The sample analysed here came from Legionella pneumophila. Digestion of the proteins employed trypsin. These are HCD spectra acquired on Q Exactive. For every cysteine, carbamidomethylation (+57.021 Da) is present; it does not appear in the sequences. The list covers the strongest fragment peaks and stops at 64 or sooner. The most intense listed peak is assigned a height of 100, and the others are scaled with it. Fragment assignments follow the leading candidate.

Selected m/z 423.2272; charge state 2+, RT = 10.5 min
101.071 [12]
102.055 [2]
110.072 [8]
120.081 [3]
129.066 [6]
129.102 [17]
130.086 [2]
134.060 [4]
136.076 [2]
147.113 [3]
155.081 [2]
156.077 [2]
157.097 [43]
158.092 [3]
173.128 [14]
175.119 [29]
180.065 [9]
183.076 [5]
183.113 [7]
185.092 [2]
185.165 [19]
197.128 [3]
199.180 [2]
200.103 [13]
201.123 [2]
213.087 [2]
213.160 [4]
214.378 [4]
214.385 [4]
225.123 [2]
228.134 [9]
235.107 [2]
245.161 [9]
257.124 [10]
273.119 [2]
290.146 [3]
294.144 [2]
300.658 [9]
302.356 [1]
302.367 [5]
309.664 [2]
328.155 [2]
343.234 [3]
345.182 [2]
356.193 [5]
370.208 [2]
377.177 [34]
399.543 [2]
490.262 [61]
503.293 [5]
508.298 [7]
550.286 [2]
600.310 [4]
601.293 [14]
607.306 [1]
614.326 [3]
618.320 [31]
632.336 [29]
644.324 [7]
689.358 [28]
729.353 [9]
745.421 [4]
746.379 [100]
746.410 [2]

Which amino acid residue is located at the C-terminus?
R, that is, arginine.

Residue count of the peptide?
A total of 8 residues.

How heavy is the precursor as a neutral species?
Multiplying (m/z − 1.00728) by 2 gives a neutral mass of 844.440 Da.

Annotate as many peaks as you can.
- 175.119: y1 +R
- 290.146: y2 +D
- 377.177: y3 +S
- 490.262: y4 +L
- 618.320: y5 +Q
- 309.664: y5^2
- 689.358: y6 +A
- 345.182: y6^2
- 746.379: y7 +G
- 157.097: b2 +VG
- 228.134: b3 +A
- 356.193: b4 +Q
- 158.092: y1-NH3
- 273.119: y2-NH3
- 600.310: y5-H2O
- 601.293: y5-NH3
- 300.658: y5-H2O^2
- 729.353: y7-NH3
- 129.102: a2
- 129.066: GA internal
- 173.128: LS-CO internal
- 183.113: LS-H2O internal
- 200.103: AQ internal
- 201.123: LS internal
- 257.124: GAQ internal
- 370.208: GAQL internal
- 101.071: imm. Q

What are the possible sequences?
VGAQLSDR
Probability: 0.99
Not ruled out: none

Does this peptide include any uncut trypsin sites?
None present.

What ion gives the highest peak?
The peak at m/z 746.379 is y7: the last 7 residues (GAQLSDR), charge 1+.

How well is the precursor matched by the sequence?
Calculated m/z 423.2274 implies an error of -0.5 ppm.